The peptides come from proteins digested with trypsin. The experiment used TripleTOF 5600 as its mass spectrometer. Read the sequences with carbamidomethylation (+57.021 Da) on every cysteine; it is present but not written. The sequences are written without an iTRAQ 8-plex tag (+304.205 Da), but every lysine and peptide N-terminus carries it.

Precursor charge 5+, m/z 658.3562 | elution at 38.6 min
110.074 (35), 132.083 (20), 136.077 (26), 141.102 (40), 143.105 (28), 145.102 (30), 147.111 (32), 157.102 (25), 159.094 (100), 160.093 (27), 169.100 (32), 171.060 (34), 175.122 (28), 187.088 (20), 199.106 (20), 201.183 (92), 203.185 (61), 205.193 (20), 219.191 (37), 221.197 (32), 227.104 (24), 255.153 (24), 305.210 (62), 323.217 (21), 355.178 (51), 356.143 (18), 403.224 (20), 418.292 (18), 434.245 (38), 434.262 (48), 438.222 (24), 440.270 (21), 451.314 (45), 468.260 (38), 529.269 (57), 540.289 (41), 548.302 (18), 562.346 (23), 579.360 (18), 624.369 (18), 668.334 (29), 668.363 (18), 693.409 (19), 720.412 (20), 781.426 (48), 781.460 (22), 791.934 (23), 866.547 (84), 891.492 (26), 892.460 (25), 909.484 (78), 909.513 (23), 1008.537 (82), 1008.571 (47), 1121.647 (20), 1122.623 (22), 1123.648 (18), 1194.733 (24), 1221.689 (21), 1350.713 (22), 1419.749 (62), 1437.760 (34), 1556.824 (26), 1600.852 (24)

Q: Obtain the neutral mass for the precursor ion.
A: The value is 3286.745 Da, the product of (m/z − 1.00728) and 5.

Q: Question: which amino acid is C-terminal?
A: It is arginine (R).

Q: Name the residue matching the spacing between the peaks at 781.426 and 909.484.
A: Measured gap 128.058 versus residue mass 128.059: a match to glutamine (Q).

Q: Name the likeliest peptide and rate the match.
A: EKPEEESFVEPAWLVQLQHVER
Match probability: 0.99
Runners-up: none found

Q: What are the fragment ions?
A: 175.122 y1 +R | 403.224 y3 +VE | 540.289 y4 +H | 781.426 y6 +LQ | 909.484 y7 +Q | 1008.571 y8 +V | 1121.647 y9 +L | 434.262 b1 +E | 866.547 b2 +K | 1221.689 b5 +PEE | 1350.713 b6 +E | 1437.760 b7 +S | 891.492 y7-H2O | 892.460 y7-NH3 | 1419.749 b7-H2O | 355.178 int. PAW | 356.143 int. PEE | 468.260 int. PAWL | 110.074 immonium H | 159.094 immonium W | 305.210 intact tag

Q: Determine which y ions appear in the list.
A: y1, y3, y4, y6, y7, y8 and y9.

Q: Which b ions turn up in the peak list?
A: b1, b2, b5, b6 and b7.